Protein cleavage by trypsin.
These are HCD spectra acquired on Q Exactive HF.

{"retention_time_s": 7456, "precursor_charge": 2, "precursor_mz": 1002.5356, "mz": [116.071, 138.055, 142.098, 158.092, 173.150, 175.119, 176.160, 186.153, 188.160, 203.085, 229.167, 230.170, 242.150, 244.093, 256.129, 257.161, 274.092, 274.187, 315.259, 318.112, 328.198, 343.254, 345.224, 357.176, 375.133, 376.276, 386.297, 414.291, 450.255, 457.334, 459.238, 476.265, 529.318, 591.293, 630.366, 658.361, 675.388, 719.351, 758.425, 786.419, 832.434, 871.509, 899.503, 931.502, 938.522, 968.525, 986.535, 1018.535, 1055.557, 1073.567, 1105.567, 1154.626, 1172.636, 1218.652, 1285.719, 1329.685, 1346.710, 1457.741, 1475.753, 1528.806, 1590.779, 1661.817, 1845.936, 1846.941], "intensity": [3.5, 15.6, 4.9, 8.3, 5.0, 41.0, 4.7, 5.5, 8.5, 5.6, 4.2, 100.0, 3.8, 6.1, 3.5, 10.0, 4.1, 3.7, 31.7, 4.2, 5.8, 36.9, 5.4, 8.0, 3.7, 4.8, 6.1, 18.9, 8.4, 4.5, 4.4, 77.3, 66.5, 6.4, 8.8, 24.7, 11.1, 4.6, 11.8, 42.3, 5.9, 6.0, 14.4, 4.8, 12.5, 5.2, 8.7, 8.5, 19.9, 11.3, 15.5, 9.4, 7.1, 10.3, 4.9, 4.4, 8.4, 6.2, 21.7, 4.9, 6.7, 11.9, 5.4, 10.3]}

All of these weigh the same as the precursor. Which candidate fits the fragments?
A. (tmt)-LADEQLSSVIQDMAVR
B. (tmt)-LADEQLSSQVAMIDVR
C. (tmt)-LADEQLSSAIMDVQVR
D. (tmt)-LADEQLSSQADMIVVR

Select A ((tmt)-LADEQLSSVIQDMAVR).

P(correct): 99%
Annotated peaks: 175.12 y1 | 274.19 y2 | 345.22 y3 | 476.27 y4 | 591.29 y5 | 719.35 y6 | 832.43 y7 | 931.50 y8 | 1018.54 y9 | 1105.57 y10 | 1218.65 y11 | 1346.71 y12 | 1475.75 y13 | 1590.78 y14 | 1661.82 y15 | 343.25 b1 | 414.29 b2 | 529.32 b3 | 658.36 b4 | 786.42 b5 | 899.50 b6 | 986.54 b7 | 1073.57 b8 | 1172.64 b9 | 1285.72 b10 | 1528.81 b12 | 158.09 y1-NH3 | 257.16 y2-NH3 | 328.20 y3-NH3 | 459.24 y4-NH3 | 1329.69 y12-NH3 | 1457.74 y13-H2O | 968.53 b7-H2O | 1055.56 b8-H2O | 1154.63 b9-H2O | 315.26 a1 | 386.30 a2 | 630.37 a4 | 758.43 a5 | 871.51 a6 | 203.09 internal MA | 242.15 internal QL | 244.09 internal QD | 318.11 internal DMA | 357.18 internal IQD | 375.13 internal QDM | 230.17 whole tag